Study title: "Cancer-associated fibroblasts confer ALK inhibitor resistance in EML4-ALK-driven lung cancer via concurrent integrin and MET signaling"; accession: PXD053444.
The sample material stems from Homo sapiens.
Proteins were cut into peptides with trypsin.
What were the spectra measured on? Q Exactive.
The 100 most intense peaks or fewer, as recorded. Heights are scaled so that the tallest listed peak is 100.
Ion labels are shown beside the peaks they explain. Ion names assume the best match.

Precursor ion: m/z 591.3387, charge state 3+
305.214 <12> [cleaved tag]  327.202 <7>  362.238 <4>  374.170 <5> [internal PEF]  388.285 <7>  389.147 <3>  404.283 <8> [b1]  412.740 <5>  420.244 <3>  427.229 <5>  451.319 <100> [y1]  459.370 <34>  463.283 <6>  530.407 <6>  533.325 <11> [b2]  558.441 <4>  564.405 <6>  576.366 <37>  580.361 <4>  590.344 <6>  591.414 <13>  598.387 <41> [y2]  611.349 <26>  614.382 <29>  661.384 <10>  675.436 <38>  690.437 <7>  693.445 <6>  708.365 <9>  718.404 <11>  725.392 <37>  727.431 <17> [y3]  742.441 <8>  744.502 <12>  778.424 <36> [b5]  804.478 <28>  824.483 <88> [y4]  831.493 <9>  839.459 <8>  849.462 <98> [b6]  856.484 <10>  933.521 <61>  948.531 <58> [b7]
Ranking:
  [TMTpro]-VESTGAVPEFK[TMTpro] (99%)
Mods: a TMTpro tag on the N-terminus and a TMTpro tag on K11
Chemical formula: C68[13C]14H132N14[15N]4O24
Precursor mass error: -4.0 ppm
Matched intensity: 51%
Cleavages seen: 8 of 10
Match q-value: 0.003
Neutral mass: 1770.994 Da